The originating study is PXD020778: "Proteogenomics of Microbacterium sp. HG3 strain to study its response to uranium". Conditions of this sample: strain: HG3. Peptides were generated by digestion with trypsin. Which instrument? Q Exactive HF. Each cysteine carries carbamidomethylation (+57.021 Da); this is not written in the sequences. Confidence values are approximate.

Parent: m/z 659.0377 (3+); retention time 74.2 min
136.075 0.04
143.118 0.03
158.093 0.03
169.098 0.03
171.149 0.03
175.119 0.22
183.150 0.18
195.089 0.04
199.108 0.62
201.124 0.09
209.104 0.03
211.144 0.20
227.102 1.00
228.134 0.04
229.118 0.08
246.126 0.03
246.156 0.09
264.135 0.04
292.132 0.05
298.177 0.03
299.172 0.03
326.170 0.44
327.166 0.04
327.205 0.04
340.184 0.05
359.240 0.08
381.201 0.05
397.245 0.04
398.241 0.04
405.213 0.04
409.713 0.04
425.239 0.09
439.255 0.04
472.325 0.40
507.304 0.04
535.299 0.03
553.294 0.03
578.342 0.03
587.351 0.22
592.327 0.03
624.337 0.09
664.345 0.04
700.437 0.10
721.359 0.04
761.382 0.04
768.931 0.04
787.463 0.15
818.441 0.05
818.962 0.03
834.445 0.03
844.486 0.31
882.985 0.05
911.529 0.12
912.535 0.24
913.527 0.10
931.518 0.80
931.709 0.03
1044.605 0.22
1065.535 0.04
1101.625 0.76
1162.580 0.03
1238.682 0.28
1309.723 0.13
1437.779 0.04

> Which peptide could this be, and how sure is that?
IPEVVQAHGLSGSIDLLAR (confidence 0.99)

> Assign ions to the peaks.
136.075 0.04 [?]
143.118 0.03 [?]
158.093 0.03 [y1-17]
169.098 0.03 [?]
171.149 0.03 [?]
175.119 0.22 [y1]
183.150 0.18 [a2]
195.089 0.04 [internal HG]
199.108 0.62 [internal PE-28]
201.124 0.09 [internal LS]
209.104 0.03 [internal AH]
211.144 0.20 [b2]
227.102 1.00 [internal PE]
228.134 0.04 [internal VQ]
229.118 0.08 [internal EV]
246.126 0.03 [?]
246.156 0.09 [y2]
264.135 0.04 [?]
292.132 0.05 [?]
298.177 0.03 [?]
299.172 0.03 [internal VQA]
326.170 0.44 [internal PEV]
327.166 0.04 [?]
327.205 0.04 [internal VVQ]
340.184 0.05 [b3]
359.240 0.08 [y3]
381.201 0.05 [?]
397.245 0.04 [?]
398.241 0.04 [internal VVQA]
405.213 0.04 [?]
409.713 0.04 [?]
425.239 0.09 [internal PEVV]
439.255 0.04 [b4]
472.325 0.40 [y4]
507.304 0.04 [?]
535.299 0.03 [?]
553.294 0.03 [internal PEVVQ]
578.342 0.03 [?]
587.351 0.22 [y5]
592.327 0.03 [?]
624.337 0.09 [internal PEVVQA]
664.345 0.04 [?]
700.437 0.10 [y6]
721.359 0.04 [?]
761.382 0.04 [?]
768.931 0.04 [y15^2]
787.463 0.15 [y7]
818.441 0.05 [?]
818.962 0.03 [?]
834.445 0.03 [?]
844.486 0.31 [y8]
882.985 0.05 [y17^2]
911.529 0.12 [?]
912.535 0.24 [?]
913.527 0.10 [?]
931.518 0.80 [y9]
931.709 0.03 [?]
1044.605 0.22 [y10]
1065.535 0.04 [?]
1101.625 0.76 [y11]
1162.580 0.03 [?]
1238.682 0.28 [y12]
1309.723 0.13 [y13]
1437.779 0.04 [y14]

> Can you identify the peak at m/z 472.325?
m/z 472.325 represents y4, namely the last 4 residues (LLAR), charge 1+.

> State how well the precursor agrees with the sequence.
Since the calculated m/z is 659.0372, the error works out to +0.7 ppm.